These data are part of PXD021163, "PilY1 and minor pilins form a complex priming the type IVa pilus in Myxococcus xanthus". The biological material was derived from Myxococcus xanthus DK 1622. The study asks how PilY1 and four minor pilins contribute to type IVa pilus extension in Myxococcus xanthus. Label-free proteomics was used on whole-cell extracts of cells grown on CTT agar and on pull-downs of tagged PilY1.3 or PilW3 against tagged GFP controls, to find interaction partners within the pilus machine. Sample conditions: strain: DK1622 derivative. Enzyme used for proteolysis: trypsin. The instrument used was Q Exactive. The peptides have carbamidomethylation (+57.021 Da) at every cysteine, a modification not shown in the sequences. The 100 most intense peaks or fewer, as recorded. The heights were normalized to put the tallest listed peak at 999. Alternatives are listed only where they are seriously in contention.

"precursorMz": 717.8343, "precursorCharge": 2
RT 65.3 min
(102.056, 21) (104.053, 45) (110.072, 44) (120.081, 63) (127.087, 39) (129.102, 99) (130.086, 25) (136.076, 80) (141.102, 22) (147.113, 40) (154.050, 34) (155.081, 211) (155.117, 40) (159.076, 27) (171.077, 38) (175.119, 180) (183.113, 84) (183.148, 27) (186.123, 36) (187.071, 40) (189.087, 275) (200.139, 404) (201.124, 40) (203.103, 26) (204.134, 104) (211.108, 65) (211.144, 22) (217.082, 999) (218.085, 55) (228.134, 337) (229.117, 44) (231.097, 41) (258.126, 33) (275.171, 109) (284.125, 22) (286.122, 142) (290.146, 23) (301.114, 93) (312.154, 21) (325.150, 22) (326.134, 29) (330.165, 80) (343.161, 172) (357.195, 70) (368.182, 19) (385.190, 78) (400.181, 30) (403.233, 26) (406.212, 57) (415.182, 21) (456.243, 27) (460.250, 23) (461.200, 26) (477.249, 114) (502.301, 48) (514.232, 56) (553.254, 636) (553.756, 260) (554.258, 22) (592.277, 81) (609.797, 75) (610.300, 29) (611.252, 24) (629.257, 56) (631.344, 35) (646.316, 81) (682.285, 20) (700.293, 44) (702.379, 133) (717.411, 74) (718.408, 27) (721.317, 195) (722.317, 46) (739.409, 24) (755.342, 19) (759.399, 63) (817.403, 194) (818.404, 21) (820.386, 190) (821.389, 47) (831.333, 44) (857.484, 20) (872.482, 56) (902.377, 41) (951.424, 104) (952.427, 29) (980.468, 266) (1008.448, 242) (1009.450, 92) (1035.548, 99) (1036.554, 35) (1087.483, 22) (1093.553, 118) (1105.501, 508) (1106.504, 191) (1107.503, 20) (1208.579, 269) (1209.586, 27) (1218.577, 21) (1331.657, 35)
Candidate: SELPGMVEDAMAGK
Confidence: very strong
Could also be: nothing close
Modifications: none
Matched intensity: 60%
Order not shown by the fragments: S1-E2
Interpreted peaks: 217.082 b(2)+, 553.254 y(11)++, 1105.501 y(11)+, 189.087 a(2)+, 553.756 y(11)++ isotope, 1008.448 y(10)+, 155.081 internal-PG, 721.317 y(7)+, 1106.504 y(11)+ isotope, 820.386 y(8)+, 286.122 internal-PGM, 477.249 y(5)+, 275.171 y(3)+, 204.134 y(2)+, 951.424 y(9)+, 129.102 y(1)-H2O+, 1009.450 y(10)+ isotope, 592.277 y(6)+, 330.165 b(3)+, 385.190 internal-PGMV, 609.797 y(12)++, 211.108 internal-VE-H2O, 406.212 y(4)+, 629.257 internal-PGMVED, 514.232 internal-PGMVE, 218.085 b(2)+ isotope, 821.389 y(8)+ isotope, 722.317 y(7)+ isotope, 104.053 imm M, 229.117 internal-VE, 201.124 internal-VE-CO, 187.071 internal-DA, 147.113 y(1)+, 127.087 internal-PG-CO, 186.123 y(2)-H2O+, 610.300 y(12)++ isotope, 952.427 y(9)+ isotope, 183.148 internal-LP-CO, 159.076 internal-DA-CO, 130.086 y(1)-NH3+, 1087.483 y(11)-H2O+, 211.144 internal-LP, 554.258 y(11)++ 2nd isotope, 1218.577 y(12)+, 415.182 internal-VEDA, 102.056 imm E, 312.154 b(3)-H2O+, 1107.503 y(11)+ 2nd isotope
Likely also present: NLDLYDAEVIDR/2 at m/z 718.36, with 175.119 y(1)+, 228.134 b(2)+, 290.146 y(2)+, 343.161 b(3)+, 403.233 y(3)+, 456.243 b(4)+, 502.301 y(4)+, 631.344 y(5)+, 702.379 y(6)+, 817.403 y(7)+, 980.468 y(8)+, 1093.553 y(9)+, 1208.579 y(10)+